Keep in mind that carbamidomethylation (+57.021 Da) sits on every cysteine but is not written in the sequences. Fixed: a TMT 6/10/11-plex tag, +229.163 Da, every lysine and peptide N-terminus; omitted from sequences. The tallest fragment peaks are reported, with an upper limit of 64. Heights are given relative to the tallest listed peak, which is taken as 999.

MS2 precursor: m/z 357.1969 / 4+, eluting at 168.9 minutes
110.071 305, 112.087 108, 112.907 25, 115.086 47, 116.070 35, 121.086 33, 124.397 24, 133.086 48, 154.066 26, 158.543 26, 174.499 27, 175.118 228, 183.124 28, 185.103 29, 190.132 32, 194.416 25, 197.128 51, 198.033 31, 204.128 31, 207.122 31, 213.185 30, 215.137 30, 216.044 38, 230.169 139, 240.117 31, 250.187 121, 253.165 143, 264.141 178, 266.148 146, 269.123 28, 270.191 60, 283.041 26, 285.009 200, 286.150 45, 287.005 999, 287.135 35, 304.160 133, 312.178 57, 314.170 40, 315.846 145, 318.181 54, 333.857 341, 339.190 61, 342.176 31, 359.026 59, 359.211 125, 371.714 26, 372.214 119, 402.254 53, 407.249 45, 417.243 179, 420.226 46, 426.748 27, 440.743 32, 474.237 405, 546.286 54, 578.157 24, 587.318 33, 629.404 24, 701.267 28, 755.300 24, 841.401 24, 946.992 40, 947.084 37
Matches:
  EDLRHELER: confident, 99%
Mass error: +0.7 ppm
Intensity explained: 37%
Bonds covered: 8 of 8
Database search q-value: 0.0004
Source protein: Uncharacterized protein (CHLRE_03g149550v5, A0A2K3DVM8)
Position in protein: 376-384
Protein's organism: Chlamydomonas reinhardtii
Residues whose order the peaks leave open: none
What each peak is: 110.07 (H immonium), 112.09 (R-17 immonium), 175.12 (y1), 230.17 (tag ion), 286.15 (y2-18), 287.14 (y2-17), 304.16 (y2), 318.18 (y7(3+)), 342.18 (y5(2+)), 359.21 (b1), 372.21 (b4(2+)), 407.25 (LRH internal), 417.24 (y3), 420.23 (y6(2+)), 440.74 (b5(2+)), 474.24 (b2), 546.29 (y4), 587.32 (b3)

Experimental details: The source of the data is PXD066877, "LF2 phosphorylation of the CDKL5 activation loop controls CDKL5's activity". The sample was sourced from Chlamydomonas reinhardtii. The sample: method: TMT 6-plex, Q Exactive Plus. The protease here was trypsin. The data were collected using HCD fragmentation.